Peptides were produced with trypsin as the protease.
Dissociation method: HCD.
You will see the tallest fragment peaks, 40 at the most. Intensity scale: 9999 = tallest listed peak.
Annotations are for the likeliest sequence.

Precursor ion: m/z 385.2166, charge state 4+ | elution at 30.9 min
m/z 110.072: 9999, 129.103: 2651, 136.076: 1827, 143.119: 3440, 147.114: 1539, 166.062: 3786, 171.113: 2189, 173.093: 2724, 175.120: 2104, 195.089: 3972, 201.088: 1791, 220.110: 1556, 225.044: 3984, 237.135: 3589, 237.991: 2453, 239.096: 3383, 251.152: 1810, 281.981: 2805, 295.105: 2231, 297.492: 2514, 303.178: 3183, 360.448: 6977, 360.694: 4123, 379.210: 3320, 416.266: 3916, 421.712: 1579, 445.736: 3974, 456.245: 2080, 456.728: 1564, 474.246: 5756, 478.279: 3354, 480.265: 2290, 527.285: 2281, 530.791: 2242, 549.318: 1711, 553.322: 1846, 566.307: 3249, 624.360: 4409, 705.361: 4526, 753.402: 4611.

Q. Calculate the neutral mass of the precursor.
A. By the relation M = (m/z − 1.00728) × 4, M is 1536.837 Da.

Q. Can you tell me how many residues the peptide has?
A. Its length is 14 residues.

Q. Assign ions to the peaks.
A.
ion	m/z
Imm-H	110.072
y13^4	360.448
y8^2	474.246
y6	753.402
y5	624.360
y7^2	445.736
internal HG	195.089
y3	416.266
b2	237.135
internal GL-CO	143.119
b5	478.279
internal HLQ	379.210
y10^2	566.307
y2	303.178
internal EA-CO	173.093
y7^3	297.492
y13^3	480.265
y9^2	530.791
internal GL	171.113
y1	175.120
y4	553.322
internal HL	251.152
internal EA	201.088

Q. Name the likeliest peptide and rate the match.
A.
* VHGLALGHEAHLQR, probability 0.99